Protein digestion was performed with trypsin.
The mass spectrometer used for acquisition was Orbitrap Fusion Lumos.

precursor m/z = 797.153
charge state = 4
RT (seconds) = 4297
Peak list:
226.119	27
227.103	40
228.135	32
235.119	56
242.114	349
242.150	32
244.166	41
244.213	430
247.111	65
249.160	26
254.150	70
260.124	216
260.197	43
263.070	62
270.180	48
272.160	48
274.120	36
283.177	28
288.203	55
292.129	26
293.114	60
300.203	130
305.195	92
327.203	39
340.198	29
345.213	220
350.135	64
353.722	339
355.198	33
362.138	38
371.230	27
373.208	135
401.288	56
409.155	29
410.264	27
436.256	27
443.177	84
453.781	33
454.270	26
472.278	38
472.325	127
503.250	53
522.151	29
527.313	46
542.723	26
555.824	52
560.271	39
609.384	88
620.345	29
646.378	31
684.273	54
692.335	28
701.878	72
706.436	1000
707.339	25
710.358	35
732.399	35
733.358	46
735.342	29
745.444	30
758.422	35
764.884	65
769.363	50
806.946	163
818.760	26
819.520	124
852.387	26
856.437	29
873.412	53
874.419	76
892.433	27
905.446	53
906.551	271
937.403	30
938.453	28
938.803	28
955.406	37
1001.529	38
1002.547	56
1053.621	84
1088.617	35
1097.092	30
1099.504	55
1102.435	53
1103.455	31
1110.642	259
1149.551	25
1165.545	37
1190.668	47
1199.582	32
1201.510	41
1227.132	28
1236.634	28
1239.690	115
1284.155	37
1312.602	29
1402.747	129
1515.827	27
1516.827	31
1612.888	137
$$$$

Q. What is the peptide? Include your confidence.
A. TTGIVM(ox)DSGDGVSHTVPIYEGFSLPHAILR
P(correct): 99%

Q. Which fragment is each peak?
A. y2+ 288.203, y3+ 401.288, y4+ 472.325, y5+ 609.384, y5++ 305.195, y6+ 706.436, y6++ 353.722, y7+ 819.520, y7++ 410.264, y8+ 906.551, y8++ 453.781, y9+ 1053.621, y9++ 527.313, y10+ 1110.642, y10++ 555.824, y11+ 1239.690, y11++ 620.345, y12+ 1402.747, y12++ 701.878, y13+ 1515.827, y13++ 758.422, y14+ 1612.888, y14++ 806.946, y20++ 1097.092, y24++ 1284.155, y24+++ 856.437, b3+ 260.124, b4+ 373.208, b5+ 472.278, b18++ 892.433, b3-H2O+ 242.114, b4-H2O+ 355.198, b5-H2O+ 454.270, a4+ 345.213, int. PH 235.119, int. VM(ox) 247.111, int. TGI-H2O 254.150, int. M(ox)D 263.070, int. GIV 270.180, int. TGI 272.160, int. GFS-H2O 274.120, int. GFS 292.129, int. YE 293.114, int. YEG 350.135, int. VM(ox)D 362.138, int. TGIV 371.230, int. PIYE 503.250, int. PIYEG 560.271, int. PIYEGF 707.339, y13+ M+1 1516.827

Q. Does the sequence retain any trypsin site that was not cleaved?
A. No missed cleavages.

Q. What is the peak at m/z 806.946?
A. m/z 806.946, ion y14++, the last 14 residues (PIYEGFSLPHAILR), charge 2+.

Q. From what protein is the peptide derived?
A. Actin (EHI_107290, P11426), residues 149 to 178 (not unique: other genes encoding it, 1).

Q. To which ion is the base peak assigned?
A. The signal at m/z 706.436 corresponds to y6+, namely the last 6 residues (PHAILR), charge 1+.